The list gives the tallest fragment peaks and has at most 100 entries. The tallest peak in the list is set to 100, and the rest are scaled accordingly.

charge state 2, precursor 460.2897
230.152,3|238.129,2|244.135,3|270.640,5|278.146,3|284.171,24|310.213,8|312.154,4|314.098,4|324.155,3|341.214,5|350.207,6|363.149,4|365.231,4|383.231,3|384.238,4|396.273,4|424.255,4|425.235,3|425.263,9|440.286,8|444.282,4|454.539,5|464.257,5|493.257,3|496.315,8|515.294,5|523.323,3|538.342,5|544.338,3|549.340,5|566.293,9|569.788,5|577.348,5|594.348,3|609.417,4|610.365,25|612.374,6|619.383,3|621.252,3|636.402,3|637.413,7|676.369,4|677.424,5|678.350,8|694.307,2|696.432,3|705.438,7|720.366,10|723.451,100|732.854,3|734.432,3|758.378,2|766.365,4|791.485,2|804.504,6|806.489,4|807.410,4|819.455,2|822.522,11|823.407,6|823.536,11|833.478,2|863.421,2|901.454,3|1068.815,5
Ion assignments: y2 at 284.171 | b3 at 310.213 | y3-H2O at 365.231 | b4 at 424.255 | VINI internal at 440.286 | NIVH internal at 464.257 | y5 at 610.365 | b6-NH3 at 619.383 | b6 at 636.402 | y6 at 723.451 | y7 at 822.522
Peptide call: PVINIVHK
Confidence: 0.98
Alternatives: none
Formula: C43H74N12O10
Calculated monoisotopic mass: 918.5651 Da
Precursor error: -0.3 ppm
Intensity explained: 44%
From protein: Integrin alpha-3 (ITGA3, P26006)
Location: 464-471
Taxon: Homo sapiens

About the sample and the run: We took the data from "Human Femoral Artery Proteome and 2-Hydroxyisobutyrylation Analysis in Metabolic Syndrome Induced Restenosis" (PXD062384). The sample analysed here came from Homo sapiens. The peptides come from proteins digested with trypsin. These spectra were measured on timsTOF Pro. Charge deconvolution was applied to those fragments whose charge was readable.